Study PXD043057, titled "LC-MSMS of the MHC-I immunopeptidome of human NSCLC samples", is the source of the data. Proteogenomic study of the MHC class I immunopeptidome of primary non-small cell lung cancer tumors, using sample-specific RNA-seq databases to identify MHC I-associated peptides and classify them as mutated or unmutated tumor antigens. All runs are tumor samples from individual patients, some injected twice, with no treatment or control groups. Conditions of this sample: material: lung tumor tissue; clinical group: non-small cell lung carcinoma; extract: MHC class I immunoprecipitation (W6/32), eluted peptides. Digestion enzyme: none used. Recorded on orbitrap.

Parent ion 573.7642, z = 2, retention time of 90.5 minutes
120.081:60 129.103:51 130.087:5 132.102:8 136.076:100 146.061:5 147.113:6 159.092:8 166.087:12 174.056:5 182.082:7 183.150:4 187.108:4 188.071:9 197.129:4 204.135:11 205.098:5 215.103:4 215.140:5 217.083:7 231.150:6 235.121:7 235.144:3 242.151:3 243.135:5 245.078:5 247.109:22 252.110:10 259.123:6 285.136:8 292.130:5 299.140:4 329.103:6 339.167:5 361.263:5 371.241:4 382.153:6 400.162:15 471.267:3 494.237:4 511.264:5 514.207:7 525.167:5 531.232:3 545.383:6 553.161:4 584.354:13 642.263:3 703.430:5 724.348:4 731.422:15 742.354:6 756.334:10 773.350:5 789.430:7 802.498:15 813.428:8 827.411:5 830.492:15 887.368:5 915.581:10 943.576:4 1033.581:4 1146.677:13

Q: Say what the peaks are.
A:
* 120.08 = F immonium
* 132.10 = y1
* 136.08 = Y immonium
* 242.15 = y2-H2O
* 243.14 = y2-NH3
* 247.11 = a2
* 400.16 = internal-DFH
* 494.24 = y4-NH3
* 511.26 = y4
* 514.21 = internal-DFHN
* 756.33 = y6-NH3
* 773.35 = y6
* 887.37 = b7

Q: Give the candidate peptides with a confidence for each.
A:
* (pyro)-QYVDFHNQL (secure)

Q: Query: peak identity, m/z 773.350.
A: The peak at m/z 773.350 comes from y6, that is, the last 6 residues (DFHNQL), charge 1+.

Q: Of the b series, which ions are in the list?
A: b7.